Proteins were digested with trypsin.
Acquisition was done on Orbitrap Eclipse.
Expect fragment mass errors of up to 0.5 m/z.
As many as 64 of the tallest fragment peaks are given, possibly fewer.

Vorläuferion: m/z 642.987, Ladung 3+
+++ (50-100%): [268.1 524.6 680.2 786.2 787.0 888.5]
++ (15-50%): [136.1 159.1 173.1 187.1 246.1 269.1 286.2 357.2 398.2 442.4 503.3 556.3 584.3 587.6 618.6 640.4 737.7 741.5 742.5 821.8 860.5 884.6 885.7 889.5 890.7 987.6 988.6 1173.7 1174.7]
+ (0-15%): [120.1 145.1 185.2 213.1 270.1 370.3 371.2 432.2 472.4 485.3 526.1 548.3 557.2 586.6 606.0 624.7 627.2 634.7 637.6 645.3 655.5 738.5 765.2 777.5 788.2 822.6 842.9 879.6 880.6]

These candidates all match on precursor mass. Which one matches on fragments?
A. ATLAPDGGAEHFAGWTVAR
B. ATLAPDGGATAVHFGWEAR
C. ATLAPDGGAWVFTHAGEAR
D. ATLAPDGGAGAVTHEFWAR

Option C. Number of matched b and y ions: 12 for A, 13 for B, 17 for C and 11 for D.

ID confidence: 99%
Identified fragments: imm F (120.1), a2 (145.1), imm W (159.1), b2 (173.1), y2 (246.1), b3-H2O (268.1), b3 (286.2), b4 (357.2), y7++ (371.2), y4 (432.2), y5-H2O or y9-H2O++ (485.3), y5 (503.3), y15+++ (524.6), y16+++ (548.3), y10++ (587.6), y6 (640.4), y13++ (680.2), y14++ (737.7), y7 (741.5), y15++ (786.2), y8 (888.5), y8 13C (889.5), y9 (987.6), y9 13C (988.6), y10 (1173.7), y10 13C (1174.7)